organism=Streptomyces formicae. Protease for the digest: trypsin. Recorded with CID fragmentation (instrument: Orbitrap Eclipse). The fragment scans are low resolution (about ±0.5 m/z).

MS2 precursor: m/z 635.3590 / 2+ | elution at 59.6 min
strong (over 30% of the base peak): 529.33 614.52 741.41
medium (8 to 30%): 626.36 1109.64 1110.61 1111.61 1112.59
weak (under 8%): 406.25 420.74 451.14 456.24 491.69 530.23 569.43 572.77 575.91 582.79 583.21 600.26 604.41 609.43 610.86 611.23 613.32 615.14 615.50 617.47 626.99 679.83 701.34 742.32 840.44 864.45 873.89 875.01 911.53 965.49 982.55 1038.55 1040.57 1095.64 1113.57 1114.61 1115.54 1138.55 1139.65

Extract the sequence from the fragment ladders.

The precursor has m/z 635.3590 and charge 2+, which gives a neutral mass of 1268.703 Da.

b ladder as read from the N-terminus, with a proton (1.007) as the base:
b1 406.25: +405.24 = T with the terminal +304.21
b ion 741.41: +335.16 = a gap of unknown composition
b ion 840.44: +99.03 = V
b ion 911.53: +71.09 = A
b ion 982.55: +71.02 = A
b ion 1095.64: +113.09 = L/I
Final b -> MH+ less water: 156.06 = R

Result: (tmtpro)-T(335.16 Da)VAALR, incomplete where a mass is shown. Mass does not tell L from I, so L stands for either.

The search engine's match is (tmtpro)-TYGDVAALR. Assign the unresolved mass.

The gap of 335.16 is YGD, calculated 335.112.
Total: 1268.705 Da calculated, 1268.703 Da from the precursor.

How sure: 99%
Fragment annotation: b1 at 406.25, y5 at 529.33, y5 isotope at 530.23, b4 at 741.41, b4 isotope at 742.32, b5 at 840.44, y8 at 864.45, b6 at 911.53, b7 at 982.55, b8 at 1095.64